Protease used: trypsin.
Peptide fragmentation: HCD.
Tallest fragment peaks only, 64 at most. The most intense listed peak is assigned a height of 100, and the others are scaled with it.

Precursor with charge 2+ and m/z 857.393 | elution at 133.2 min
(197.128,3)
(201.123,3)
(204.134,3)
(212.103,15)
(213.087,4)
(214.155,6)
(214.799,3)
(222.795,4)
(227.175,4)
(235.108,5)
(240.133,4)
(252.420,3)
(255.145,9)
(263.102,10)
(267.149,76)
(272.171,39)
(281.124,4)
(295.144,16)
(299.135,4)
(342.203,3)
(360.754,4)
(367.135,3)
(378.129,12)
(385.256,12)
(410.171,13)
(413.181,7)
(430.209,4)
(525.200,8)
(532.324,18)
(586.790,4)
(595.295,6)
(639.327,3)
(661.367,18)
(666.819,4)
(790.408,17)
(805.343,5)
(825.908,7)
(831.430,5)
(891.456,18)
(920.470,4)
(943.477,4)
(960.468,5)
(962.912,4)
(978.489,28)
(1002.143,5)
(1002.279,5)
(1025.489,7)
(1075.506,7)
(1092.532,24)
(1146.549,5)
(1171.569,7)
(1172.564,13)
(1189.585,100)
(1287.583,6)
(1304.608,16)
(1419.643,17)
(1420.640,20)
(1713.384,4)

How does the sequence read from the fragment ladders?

The precursor's neutral mass is 1712.771 Da, given m/z 857.393 and charge 2+.

y-ion ladder, read starting at the C-terminus, from H2O plus a proton (19.018):
y2 272.171: +253.153 = a gap, perhaps P + R
y3 385.256: +113.085 = L/I
y4 532.324: +147.068 = F
y5 661.367: +129.043 = E
y6 790.408: +129.041 = E
y7 891.456: +101.048 = T
y8 978.489: +87.033 = S
y9 1092.532: +114.043 = N
y10 1189.585: +97.053 = P
y11 1304.608: +115.023 = D
y12 1419.643: +115.035 = D
Intact peptide (MH+) less the final y ion: 294.14 = a mass that would fit F + F

Series: b; read from: N-terminus; start: a proton (1.007):
b2 295.144: +294.137 = a mass that would fit F + F
b3 410.171: +115.027 = D
b4 525.200: +115.029 = D

What the steps support is [294.137 Da]DDPNSTEEFL[253.153 Da]; they leave the rest open. I and L are not distinguished.

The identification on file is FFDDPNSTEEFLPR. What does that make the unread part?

Gap 294.137 -> FF (294.137)
Gap 253.153 -> PR (253.154)
Peptide mass: 1712.768 Da (calculated).

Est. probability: 0.99
Assigned peaks: 1189.585 y10 | 267.149 a2 | 272.171 y2 | 978.489 y8 | 1092.532 y9 | 1420.640 y12 13C | 891.456 y7 | 532.324 y4 | 661.367 y5 | 1419.643 y12 | 790.408 y6 | 295.144 b2 | 1304.608 y11 | 212.103 int PN | 1172.564 y10-NH3 | 410.171 b3 | 378.129 int FDD | 385.256 y3 | 263.102 int FD | 255.145 y2-NH3 | 525.200 b4 | 1171.569 y10-H2O | 1075.506 y9-NH3 | 595.295 y10++ | 1287.583 y11-NH3 | 235.108 int FD-CO | 213.087 int DP | 281.124 int PNS-H2O | 299.135 int PNS